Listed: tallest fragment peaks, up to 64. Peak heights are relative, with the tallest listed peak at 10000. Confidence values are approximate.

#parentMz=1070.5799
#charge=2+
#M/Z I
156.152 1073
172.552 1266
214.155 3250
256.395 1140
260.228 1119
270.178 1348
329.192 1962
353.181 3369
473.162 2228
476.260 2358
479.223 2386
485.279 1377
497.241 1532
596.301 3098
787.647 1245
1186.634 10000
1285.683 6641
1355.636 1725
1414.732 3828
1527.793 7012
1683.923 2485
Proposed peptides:
  QLGASGVLEVGNNIQAIFGPR: good
Modified residues: none; Monoisotopic mass: 2139.1437 Da; Precursor mass error: +0.7 ppm; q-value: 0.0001; From protein: PTS system glucose-specific EIICBA component (ptsG, P20166); Organism: Bacillus subtilis; Measured neutral mass: 2139.145 Da; Order not shown by the fragments: Q1-S5, G6-L8, G11-I17, G19-R21
Peaks accounted for: a(2)+ at 214.155, int GVL at 270.178, y(3)+ at 329.192, b(4)-NH3+ at 353.181, y(4)+ at 476.260, b(6)-NH3+ at 497.241, b(7)-NH3+ at 596.301, y(11)+ at 1186.634, y(12)+ at 1285.683, y(13)+ at 1414.732, y(16)+ at 1683.923

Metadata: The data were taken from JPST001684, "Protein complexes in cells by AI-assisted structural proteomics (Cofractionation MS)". organism=Bacillus subtilis subsp. subtilis str. 168. Sample details: strain: 168. Peptides were produced with trypsin as the protease. The peptides were measured on Q Exactive.